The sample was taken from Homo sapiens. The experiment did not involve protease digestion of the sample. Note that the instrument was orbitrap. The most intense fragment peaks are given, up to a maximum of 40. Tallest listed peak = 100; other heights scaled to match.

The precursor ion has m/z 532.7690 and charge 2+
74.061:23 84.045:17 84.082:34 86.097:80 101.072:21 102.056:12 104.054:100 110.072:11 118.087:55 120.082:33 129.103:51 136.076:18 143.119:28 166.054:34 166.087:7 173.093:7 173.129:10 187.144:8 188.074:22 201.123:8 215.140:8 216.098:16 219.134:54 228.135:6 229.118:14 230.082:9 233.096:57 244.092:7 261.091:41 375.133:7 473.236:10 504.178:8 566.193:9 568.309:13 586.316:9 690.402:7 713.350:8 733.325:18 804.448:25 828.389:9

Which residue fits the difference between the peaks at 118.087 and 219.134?
The spacing of 101.047 matches threonine (T), whose residue mass is 101.048.

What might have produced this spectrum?
MENEKTITV
Assignment confidence: firm

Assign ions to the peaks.
74.061: imm T, 84.045: imm E-H2O, 84.082: imm K-NH3, 86.097: imm L/I, 102.056: imm E, 104.054: imm M, 118.087: y1+, 187.144: internal-TI-CO, 201.123: y2-H2O+, 215.140: internal-TI, 216.098: internal-EN-CO, 219.134: y2+, 233.096: a2+, 244.092: internal-EN, 261.091: b2+, 375.133: b3+, 473.236: internal-NEKT, 504.178: b4+, 690.402: y6+, 733.325: b6+, 804.448: y7+, 828.389: b7-H2O+

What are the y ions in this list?
y1, y2, y6 and y7.

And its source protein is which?
Receptor-type tyrosine-protein phosphatase eta (PTPRJ, Q12913), residues 157 to 165.

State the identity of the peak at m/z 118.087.
Identity of m/z 118.087: y1+ - the last residue (V), charge 1+.